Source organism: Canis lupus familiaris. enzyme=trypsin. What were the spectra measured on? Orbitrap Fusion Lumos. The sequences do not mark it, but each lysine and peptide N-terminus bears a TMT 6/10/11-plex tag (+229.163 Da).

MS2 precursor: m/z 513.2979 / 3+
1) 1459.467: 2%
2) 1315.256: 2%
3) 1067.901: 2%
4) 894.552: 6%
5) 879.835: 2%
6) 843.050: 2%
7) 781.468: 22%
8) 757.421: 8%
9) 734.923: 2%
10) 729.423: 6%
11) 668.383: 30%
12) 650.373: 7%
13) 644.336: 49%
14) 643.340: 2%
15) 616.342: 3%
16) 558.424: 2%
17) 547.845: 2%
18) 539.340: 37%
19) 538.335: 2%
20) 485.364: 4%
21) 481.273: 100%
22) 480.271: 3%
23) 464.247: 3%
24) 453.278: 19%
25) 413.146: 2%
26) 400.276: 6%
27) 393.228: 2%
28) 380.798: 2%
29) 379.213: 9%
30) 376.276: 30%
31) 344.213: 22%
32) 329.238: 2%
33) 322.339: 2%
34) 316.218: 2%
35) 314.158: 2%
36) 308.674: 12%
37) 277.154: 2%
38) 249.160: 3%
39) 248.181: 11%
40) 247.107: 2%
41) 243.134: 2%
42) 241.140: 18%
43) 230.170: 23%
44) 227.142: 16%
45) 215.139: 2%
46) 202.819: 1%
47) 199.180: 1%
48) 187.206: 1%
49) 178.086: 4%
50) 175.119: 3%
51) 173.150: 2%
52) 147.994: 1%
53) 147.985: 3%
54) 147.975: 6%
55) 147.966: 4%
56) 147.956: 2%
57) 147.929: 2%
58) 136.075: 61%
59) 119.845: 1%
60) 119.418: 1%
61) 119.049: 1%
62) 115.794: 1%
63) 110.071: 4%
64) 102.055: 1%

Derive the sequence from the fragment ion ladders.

Precursor: m/z 513.2979; charge: 3+; neutral mass: 1536.872 Da.

y series read C-terminus first; origin at water plus a proton (19.018):
y1 376.276: +357.258 = K(+229.16)
y2 539.340: +163.064 = Y
y3 668.383: +129.043 = E
y4 781.468: +113.085 = L/I
y5 894.552: +113.084 = L/I
Gap from the last y ion to MH+: 643.33 = an open gap

b ions: N-terminus first, starting mass one proton (1.007):
b1 344.213: +343.206 = N with the terminal +229.16
b2 481.273: +137.060 = H
b3 644.336: +163.063 = Y
b4 757.421: +113.085 = L/I

Record: peptide NHYLLEYK, matched; mass 1536.871 Da, calculated. The steps do not tell L from I, so the letters chosen there are not shown by the ladders.

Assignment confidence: very high, 99%
Annotation:
| m/z | ion |
|---|---|
| 102.055 | Imm-E |
| 110.071 | Imm-H |
| 136.075 | Imm-Y |
| 215.139 | int LE-CO |
| 230.170 | whole tag |
| 241.140 | b(2) 2+ |
| 243.134 | int LE |
| 249.160 | int YL-CO |
| 277.154 | int YL |
| 314.158 | b(3)-NH3 2+ |
| 316.218 | a(1) |
| 344.213 | b(1) |
| 376.276 | y(1) |
| 379.213 | b(4) 2+ |
| 453.278 | a(2) |
| 464.247 | b(2)-NH3 |
| 481.273 | b(2) |
| 539.340 | y(2) |
| 616.342 | a(3) |
| 644.336 | b(3) |
| 650.373 | y(3)-H2O |
| 668.383 | y(3) |
| 729.423 | a(4) |
| 757.421 | b(4) |
| 781.468 | y(4) |
| 894.552 | y(5) |